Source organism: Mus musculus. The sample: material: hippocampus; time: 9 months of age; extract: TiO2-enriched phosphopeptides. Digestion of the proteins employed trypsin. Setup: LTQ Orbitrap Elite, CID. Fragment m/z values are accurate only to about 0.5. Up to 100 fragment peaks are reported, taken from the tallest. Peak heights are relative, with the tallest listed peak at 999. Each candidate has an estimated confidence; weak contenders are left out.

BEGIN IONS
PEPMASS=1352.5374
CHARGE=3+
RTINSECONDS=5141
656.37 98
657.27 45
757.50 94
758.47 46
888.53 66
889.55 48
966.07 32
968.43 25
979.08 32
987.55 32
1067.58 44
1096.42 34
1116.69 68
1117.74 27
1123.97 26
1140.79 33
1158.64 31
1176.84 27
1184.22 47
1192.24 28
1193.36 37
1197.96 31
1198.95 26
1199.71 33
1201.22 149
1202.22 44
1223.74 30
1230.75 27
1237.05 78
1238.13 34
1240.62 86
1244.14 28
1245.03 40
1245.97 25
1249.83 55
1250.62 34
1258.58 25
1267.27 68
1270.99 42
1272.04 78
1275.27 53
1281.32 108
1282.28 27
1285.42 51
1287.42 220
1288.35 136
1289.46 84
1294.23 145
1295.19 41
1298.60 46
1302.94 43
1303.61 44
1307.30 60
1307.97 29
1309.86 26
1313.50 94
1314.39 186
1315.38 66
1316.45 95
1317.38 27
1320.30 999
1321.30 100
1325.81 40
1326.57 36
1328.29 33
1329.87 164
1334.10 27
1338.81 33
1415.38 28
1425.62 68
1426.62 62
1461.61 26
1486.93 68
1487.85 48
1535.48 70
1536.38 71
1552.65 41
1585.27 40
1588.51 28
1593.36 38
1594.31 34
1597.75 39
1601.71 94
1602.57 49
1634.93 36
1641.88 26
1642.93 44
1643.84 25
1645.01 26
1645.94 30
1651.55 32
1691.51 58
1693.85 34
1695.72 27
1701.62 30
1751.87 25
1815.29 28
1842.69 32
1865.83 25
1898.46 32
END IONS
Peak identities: 656.37 -> y6 | 657.27 -> y6 13C | 757.50 -> y7 | 758.47 -> y7 13C | 888.53 -> y8 | 889.55 -> y8 13C | 966.07 -> y17-H3PO4++ | 987.55 -> y9 | 1067.58 -> b9 | 1116.69 -> y10 | 1117.74 -> y10 13C | 1201.22 -> y31+++ or y32-H3PO4+++ | 1237.05 -> b21++ | 1287.42 -> y22++ | 1316.45 -> y23++ | 1320.30 -> p-H3PO4+++ | 1425.62 -> b12 | 1426.62 -> b12 13C | 1597.75 -> b14 | 1651.55 -> b29-H3PO4++ | 1693.85 -> y29++ | 1865.83 -> y16
Best match: IDEPNTPYHNMIGDDEDAYS[+79.9663]DS[+79.9663]EGNEVMTPDILAK
P(correct): 0.75
Could also be: IDEPNTPYHNMIGDDEDAY[+79.9663]S[+79.9663]DSEGNEVMTPDILAK (0.10); IDEPNTPYHNMIGDDEDAY[+79.9663]SDS[+79.9663]EGNEVMTPDILAK (0.10)
Positional isomers that this scan does not fully resolve.
Observed mass: 4054.590 Da